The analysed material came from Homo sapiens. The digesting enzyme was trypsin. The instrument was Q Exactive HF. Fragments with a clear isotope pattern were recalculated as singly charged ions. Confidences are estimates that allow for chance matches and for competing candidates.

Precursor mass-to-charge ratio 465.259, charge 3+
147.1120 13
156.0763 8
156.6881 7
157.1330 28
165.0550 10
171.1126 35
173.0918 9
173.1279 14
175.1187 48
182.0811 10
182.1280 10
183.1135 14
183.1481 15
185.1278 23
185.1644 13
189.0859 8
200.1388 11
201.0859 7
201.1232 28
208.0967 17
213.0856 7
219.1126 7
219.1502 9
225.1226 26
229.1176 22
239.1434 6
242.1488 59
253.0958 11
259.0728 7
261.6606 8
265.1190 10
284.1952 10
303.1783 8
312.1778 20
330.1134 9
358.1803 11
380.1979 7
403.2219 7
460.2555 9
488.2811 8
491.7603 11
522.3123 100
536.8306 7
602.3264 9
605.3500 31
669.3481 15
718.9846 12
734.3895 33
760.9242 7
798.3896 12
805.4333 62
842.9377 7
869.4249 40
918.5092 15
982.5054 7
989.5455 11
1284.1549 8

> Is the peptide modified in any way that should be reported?
Yes, list oxidation on M8.

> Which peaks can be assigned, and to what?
{"175.1187": "y1", "225.1226": "b2-NH3", "242.1488": "b2", "261.6606": "y4++", "284.1952": "internal-VAL", "312.1778": "y2", "358.1803": "internal-M(ox)PL", "491.7603": "y8++", "522.3123": "y4", "605.3500": "y5-CH4SO", "669.3481": "y5", "734.3895": "y6-CH4SO", "798.3896": "y6", "805.4333": "y7-CH4SO", "869.4249": "y7", "918.5092": "y8-CH4SO", "982.5054": "y8", "989.5455": "y9-CH4SO"}

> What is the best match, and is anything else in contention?
LQVALAEM(ox)PLHR
Est. probability: 0.99

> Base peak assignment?
m/z 522.3123 = y4; the last 4 residues (PLHR), charge 1+.

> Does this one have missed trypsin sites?
None present.

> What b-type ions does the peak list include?
b2.